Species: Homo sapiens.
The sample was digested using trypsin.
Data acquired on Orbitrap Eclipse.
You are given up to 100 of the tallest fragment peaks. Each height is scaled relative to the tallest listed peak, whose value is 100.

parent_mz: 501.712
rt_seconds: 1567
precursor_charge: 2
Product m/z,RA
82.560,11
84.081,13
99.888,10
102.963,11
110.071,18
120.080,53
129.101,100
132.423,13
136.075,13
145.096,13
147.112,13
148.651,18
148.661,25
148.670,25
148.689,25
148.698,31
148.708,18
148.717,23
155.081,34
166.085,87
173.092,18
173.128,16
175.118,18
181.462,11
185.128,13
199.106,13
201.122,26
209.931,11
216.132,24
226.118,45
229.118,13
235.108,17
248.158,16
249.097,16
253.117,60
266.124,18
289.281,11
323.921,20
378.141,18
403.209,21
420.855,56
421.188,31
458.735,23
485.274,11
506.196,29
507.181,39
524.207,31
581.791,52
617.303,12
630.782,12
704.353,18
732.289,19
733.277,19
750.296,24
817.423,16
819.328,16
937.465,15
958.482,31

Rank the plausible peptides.
QHEEPESF
How sure: probable, 95%
Could also be: none

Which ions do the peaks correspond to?
y1 at 166.085; y2 at 253.117; b2 at 266.124; b4 at 524.207; b6 at 750.296; y2-H2O at 235.108; b2-NH3 at 249.097; b3-NH3 at 378.141; b4-H2O at 506.196; b4-NH3 at 507.181; b6-H2O at 732.289; b6-NH3 at 733.277; b7-H2O at 819.328; Imm-H at 110.071; Imm-F at 120.080

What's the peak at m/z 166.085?
The annotation at m/z 166.085 is y1, which stands for the last residue (F), charge 1+.

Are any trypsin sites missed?
No missed cleavages.

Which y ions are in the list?
y1 and y2.